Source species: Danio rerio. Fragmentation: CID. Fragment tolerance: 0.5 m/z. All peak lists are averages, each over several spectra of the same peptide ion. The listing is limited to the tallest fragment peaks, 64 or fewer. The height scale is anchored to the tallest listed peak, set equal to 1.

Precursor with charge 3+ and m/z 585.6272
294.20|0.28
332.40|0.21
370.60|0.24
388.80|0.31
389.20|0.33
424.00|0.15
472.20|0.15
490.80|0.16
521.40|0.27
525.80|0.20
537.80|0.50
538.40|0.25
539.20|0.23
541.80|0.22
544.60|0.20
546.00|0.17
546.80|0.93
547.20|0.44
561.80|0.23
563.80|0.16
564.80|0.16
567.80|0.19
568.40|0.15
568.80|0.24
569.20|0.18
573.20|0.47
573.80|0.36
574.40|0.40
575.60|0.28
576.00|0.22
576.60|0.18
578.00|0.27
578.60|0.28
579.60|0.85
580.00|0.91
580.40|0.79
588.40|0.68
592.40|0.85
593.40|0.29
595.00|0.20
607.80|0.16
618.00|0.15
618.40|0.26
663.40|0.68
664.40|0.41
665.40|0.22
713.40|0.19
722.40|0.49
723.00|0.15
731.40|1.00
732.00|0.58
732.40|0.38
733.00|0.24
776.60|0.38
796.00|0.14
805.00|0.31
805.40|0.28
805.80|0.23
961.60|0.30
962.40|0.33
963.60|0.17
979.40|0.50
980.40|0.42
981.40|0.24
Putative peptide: EPLM[+15.9949]EEYAIAAQVFK [strong]
Chemical formula: C80H123N17O25S | Monoisotopic mass: 1753.8597 Da | Cleavages seen: 6 of 14 | Order taken from the database: E1-A8, Q12-V13
Fragment matches:
731.40	b13++
546.80	b9++
580.00	precursor-H2O+++
592.40	y5
663.40	y6
537.80	b9-H2O++
979.40	b8
722.40	b13-H2O++
776.60	y7
389.20	y7++
805.00	b14++
593.40	y5 M+1
294.20	y2
521.40	y4
332.40	y6++
618.00	b11++